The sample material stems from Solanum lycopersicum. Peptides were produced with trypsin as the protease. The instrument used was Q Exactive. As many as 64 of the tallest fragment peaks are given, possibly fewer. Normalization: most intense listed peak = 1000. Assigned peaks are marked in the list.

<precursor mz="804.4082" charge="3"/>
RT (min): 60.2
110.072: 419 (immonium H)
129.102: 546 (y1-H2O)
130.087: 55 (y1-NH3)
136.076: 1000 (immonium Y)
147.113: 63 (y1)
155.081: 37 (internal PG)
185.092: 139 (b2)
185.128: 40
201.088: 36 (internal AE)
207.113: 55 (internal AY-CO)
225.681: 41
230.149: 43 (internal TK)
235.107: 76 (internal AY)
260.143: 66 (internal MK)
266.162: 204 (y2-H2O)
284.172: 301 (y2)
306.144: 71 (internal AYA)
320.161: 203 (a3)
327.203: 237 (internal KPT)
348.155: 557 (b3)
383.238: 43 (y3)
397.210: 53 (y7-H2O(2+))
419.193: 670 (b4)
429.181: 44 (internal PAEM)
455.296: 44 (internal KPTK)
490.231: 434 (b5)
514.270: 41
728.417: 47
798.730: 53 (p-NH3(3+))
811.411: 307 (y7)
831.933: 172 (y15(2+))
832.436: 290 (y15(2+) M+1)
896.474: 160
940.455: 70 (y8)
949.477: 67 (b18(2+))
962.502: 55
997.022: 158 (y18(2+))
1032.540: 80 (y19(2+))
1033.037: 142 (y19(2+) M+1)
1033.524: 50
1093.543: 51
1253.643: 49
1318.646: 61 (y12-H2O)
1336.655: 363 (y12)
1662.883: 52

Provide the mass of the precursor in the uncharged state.
First m/z − 1.00728, then × 3: 2410.203 Da.

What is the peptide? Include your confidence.
(ac)-AAYAAMKPTKPGLEEPAEMVHK, 99%

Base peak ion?
The ion observed at m/z 136.076 is immonium Y. It represents the immonium ion of tyrosine.

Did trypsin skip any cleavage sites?
No.

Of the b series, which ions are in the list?
b2, b3, b4, b5 and b18.

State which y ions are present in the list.
y1, y2, y3, y7, y8, y12, y15, y18 and y19.